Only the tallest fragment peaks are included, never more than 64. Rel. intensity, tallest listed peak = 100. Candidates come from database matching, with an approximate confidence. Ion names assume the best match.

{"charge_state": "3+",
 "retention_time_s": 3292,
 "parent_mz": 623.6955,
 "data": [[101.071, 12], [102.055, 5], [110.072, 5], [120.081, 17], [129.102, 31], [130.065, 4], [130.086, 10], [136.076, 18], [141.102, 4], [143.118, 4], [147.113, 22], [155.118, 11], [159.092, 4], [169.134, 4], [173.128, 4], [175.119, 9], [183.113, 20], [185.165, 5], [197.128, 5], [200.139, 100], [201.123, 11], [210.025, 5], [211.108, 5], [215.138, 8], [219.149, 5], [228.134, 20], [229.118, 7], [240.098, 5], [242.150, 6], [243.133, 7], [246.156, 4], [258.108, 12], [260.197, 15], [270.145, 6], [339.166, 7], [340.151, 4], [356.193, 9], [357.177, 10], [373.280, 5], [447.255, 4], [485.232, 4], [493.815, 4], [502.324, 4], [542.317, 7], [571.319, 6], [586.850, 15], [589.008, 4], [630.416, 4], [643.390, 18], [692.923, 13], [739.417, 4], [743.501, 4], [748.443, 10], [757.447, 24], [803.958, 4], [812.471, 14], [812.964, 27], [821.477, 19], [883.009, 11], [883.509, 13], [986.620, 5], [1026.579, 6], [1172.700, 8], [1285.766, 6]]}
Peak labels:
| m/z | ion |
|---|---|
| 147.11 | y1 |
| 260.20 | y2 |
| 373.28 | y3 |
| 502.32 | y4 |
| 630.42 | y5 |
| 743.50 | y6 |
| 986.62 | y8 |
| 493.82 | y8^2+ |
| 1172.70 | y10 |
| 586.85 | y10^2+ |
| 1285.77 | y11 |
| 643.39 | y11^2+ |
| 692.92 | y12^2+ |
| 757.45 | y13^2+ |
| 821.48 | y14^2+ |
| 228.13 | b2 |
| 356.19 | b3 |
| 485.23 | b4 |
| 129.10 | y1-H2O |
| 130.09 | y1-NH3 |
| 748.44 | y13-H2O^2+ |
| 812.47 | y14-H2O^2+ |
| 812.96 | y14-NH3^2+ |
| 211.11 | b2-NH3 |
| 339.17 | b3-NH3 |
| 200.14 | a2 |
| 201.12 | int. EV-CO |
| 215.14 | int. EI-CO |
| 229.12 | int. EV |
| 240.10 | int. QE-H2O |
| 242.15 | int. LQ |
| 243.13 | int. EI |
| 258.11 | int. QE |
| 357.18 | int. QEV |
| 101.07 | imm(Q) |
| 102.06 | imm(E) |
Candidates:
- NLQEVLGEDKLKEILK (prob. 99%)
PTMs: none | Monoisotopic mass: 1868.0619 Da | Precursor error: +1.5 ppm | Intensity explained: 71% | Bonds covered: 12 of 15 | From protein: Tyrosine--tRNA ligase (YARS1, A0ABI8AN20) | Residues: 53-68 | Protein's organism: Felis catus | Residues the ladder does not order: N1-L2, G7-E8, D9-K10

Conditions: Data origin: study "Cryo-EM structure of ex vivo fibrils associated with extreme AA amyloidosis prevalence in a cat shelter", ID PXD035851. Sampled organism(s): Felis catus. Sample details: strain: domestic short hair; material: kidney; health: AA amyloidosis with renal failure; setting: animal shelter. The digest was prepared with trypsin. Acquired on Q Exactive with HCD.